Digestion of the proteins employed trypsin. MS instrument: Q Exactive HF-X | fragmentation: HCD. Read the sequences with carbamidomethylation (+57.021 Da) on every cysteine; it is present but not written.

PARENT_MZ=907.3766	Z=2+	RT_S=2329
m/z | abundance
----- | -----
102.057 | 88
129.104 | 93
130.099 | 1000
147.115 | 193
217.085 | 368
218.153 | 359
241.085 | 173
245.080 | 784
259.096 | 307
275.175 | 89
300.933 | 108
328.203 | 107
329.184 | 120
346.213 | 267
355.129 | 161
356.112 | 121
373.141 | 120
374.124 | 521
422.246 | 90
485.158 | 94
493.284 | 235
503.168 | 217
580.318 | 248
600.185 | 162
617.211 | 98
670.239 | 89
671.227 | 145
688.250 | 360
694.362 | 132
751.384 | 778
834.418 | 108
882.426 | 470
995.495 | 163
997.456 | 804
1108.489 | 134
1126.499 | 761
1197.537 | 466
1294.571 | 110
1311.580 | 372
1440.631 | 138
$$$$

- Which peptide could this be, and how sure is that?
  DEEENAEDMGNSFQAK
Confidence in the match: firm

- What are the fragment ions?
  102.057 -> E immonium, 129.104 -> y1-H2O, 147.115 -> y1, 217.085 -> a2, 218.153 -> y2, 241.085 -> internal-EE-H2O, 245.080 -> b2, 259.096 -> internal-EE, 328.203 -> y3-H2O, 329.184 -> y3-NH3, 346.213 -> y3, 355.129 -> internal-EEN-H2O, 356.112 -> b3-H2O, 373.141 -> internal-EEN, 374.124 -> b3, 485.158 -> b4-H2O, 493.284 -> y4, 503.168 -> b4, 580.318 -> y5, 600.185 -> b5-NH3, 617.211 -> b5, 670.239 -> b6-H2O, 671.227 -> b6-NH3, 688.250 -> b6, 694.362 -> y6, 751.384 -> y7, 882.426 -> y8, 997.456 -> y9, 1108.489 -> y10-H2O, 1126.499 -> y10, 1197.537 -> y11, 1311.580 -> y12, 1440.631 -> y13